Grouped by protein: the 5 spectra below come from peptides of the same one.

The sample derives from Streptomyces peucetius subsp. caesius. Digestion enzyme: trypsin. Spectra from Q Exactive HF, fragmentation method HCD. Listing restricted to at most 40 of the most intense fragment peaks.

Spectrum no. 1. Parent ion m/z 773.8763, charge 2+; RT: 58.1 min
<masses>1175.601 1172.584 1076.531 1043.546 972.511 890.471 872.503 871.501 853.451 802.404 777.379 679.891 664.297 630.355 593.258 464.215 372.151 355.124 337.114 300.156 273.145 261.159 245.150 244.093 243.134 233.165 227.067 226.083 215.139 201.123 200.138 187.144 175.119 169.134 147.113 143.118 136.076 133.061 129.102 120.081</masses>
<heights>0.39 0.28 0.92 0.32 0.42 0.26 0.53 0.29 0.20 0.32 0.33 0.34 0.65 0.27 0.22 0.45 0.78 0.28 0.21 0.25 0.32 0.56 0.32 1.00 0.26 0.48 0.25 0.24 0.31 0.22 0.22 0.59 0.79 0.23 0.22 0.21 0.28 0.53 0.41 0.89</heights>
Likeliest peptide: DQQVGELIAEAMDK (0.99)
Peak assignments: y1-H2O (129.102); y1 (147.113); b2-H2O (226.083); b2-NH3 (227.067); b2 (244.093); internal GEL (300.156); b3-NH3 (355.124); b3 (372.151); y4 (464.215); y5 (593.258); y6 (664.297); y7 (777.379); y8 (890.471); y10 (1076.531); y11 (1175.601)

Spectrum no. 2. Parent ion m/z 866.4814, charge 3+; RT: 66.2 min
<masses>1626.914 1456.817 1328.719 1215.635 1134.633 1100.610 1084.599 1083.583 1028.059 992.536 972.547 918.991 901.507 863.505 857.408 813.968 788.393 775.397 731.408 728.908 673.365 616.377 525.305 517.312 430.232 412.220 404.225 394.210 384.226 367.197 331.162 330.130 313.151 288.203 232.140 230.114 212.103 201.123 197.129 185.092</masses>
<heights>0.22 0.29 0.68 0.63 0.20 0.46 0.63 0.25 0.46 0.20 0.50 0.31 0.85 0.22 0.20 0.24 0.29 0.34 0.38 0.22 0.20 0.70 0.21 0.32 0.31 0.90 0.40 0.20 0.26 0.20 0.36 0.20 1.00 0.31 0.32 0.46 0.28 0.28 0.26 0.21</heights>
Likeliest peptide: TGATVIAEEVGLKLDQAGLDVLGTAR (0.99)
Peak assignments: internal TV (201.123); b3-H2O (212.103); b3 (230.114); b4-H2O (313.151); internal AEE (330.130); b4 (331.162); y4 (404.225); b5-H2O (412.220); b5 (430.232); y5 (517.312); b6-H2O (525.305); y6 (616.377); y14 2+ (728.908); y7 (731.408); y16 2+ (813.968); y17 2+ (863.505); y9 (901.507); y10 (972.547); y19 2+ (992.536); y20 2+ (1028.059); y11-NH3 (1083.583); y21 2+ (1084.599); y11 (1100.610); y12 (1215.635); y13 (1328.719); y14 (1456.817); y16 (1626.914)

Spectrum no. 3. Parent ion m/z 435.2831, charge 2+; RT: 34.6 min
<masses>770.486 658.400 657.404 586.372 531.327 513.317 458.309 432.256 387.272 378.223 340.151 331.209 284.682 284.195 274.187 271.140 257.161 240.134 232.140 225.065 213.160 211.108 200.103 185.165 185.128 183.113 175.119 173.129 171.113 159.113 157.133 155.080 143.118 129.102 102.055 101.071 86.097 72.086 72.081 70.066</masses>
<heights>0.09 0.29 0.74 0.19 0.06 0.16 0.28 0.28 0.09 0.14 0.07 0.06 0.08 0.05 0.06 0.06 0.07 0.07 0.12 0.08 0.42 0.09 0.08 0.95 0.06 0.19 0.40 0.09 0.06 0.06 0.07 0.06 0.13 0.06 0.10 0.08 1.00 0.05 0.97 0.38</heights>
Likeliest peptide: VLAQALVR (0.99)
Peak assignments: Imm-V (72.081); Imm-L/I (86.097); Imm-Q (101.071); internal LA-CO (157.133); y1 (175.119); internal LA (185.128); a2 (185.165); internal AQ (200.103); b2 (213.160); y2-NH3 (257.161); internal AQA (271.140); y2 (274.187); b3 (284.195); y3 (387.272); y4 (458.309); y5 (586.372); y6 (657.404); y7 (770.486)

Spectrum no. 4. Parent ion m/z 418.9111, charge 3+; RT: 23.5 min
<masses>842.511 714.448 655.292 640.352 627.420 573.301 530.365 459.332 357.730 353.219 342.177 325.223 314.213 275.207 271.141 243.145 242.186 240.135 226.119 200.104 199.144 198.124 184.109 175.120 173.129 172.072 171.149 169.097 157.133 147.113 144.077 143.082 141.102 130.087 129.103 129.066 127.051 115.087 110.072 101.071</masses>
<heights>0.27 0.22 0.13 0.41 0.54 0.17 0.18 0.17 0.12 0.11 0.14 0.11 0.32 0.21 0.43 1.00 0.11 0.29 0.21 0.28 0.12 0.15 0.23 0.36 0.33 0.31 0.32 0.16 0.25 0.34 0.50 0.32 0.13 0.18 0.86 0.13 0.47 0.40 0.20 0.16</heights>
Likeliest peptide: [+57.0215]-NVAAGASPAALKK (0.90)
Peak assignments: internal AG-CO (101.071); internal AA-CO (115.087); internal AG (129.066); y1-H2O (129.103); y1-NH3 (130.087); internal PA-CO (141.102); internal AA (143.082); a1 (144.077); y1 (147.113); internal PA (169.097); b1 (172.072); internal AAG (200.104); internal PAA (240.135); internal LK (242.186); a2 (243.145); b2 (271.141); y2 (275.207); y6 2+ (314.213); b3 (342.177); internal PAAL (353.219); y7 2+ (357.730); y4 (459.332); y5 (530.365); y6 (627.420); y7 (714.448); y9 (842.511)

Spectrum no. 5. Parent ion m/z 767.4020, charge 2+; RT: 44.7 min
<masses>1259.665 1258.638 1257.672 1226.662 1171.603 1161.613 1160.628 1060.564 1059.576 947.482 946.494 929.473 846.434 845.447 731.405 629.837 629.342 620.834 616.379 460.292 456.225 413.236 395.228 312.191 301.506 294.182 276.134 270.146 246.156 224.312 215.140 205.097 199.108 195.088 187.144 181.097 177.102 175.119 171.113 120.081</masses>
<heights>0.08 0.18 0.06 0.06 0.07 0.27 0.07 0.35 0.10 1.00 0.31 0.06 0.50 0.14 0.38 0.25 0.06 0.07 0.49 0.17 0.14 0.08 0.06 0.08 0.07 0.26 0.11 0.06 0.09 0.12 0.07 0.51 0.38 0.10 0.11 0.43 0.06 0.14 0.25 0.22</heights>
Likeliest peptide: FGAPTITN[+0.9840]DGVTIAR (0.98)
Peak assignments: Imm-F (120.081); internal PT-CO (171.113); y1 (175.119); a2 (177.102); internal PT-H2O (181.097); internal TI-CO (187.144); internal PT (199.108); b2 (205.097); internal TI (215.140); y2 (246.156); internal APT (270.146); b3 (276.134); internal PTI-H2O (294.182); internal PTI (312.191); b5-H2O (456.225); y4 (460.292); y6 (616.379); y12-H2O 2+ (620.834); y12 2+ (629.837); y7 (731.405); y8 (846.434); y9-H2O (929.473); y9 (947.482); y10 (1060.564); y11 (1161.613)

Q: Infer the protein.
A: Chaperonin GroEL (groL, A0ABY6IDB0).

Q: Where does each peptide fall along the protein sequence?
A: FGAPTITNDGVTIAR (43-57), VLAQALVR (93-100), NVAAGASPAALKK (105-117), DQQVGELIAEAMDK (153-166), TGATVIAEEVGLKLDQAGLDVLGTAR (296-321).

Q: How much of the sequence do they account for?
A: 14% (76 of 542 residues).